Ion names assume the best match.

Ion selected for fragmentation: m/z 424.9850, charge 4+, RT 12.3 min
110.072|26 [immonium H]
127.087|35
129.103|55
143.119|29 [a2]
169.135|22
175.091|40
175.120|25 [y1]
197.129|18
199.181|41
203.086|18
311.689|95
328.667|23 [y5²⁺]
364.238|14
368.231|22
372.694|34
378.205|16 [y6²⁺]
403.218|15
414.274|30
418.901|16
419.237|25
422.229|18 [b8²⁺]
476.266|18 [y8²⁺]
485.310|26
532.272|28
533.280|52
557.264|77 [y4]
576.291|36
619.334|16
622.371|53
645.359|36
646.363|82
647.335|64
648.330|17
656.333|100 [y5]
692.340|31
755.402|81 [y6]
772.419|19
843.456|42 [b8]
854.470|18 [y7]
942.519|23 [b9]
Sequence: VAGRYQAPVVVMHNR
Reliability: 0.99
Formula: C74H121N25O19S
Precursor mass error: +6.9 ppm
Share of listed intensity explained: 34%
Bonds covered: 6 of 14
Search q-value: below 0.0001
Protein: Dihydropteroate synthase (DEACI_0549, A0A8S0Y1S9)
Location: 255-269
Observed mass: 1695.911 Da
Stretches of unproven order: V1-A7, M12-N14

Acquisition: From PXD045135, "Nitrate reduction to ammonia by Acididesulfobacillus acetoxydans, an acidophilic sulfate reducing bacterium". The sample was prepared from Acididesulfobacillus acetoxydans. Digestion of the proteins employed trypsin. Measured on Orbitrap Exploris 480 (HCD).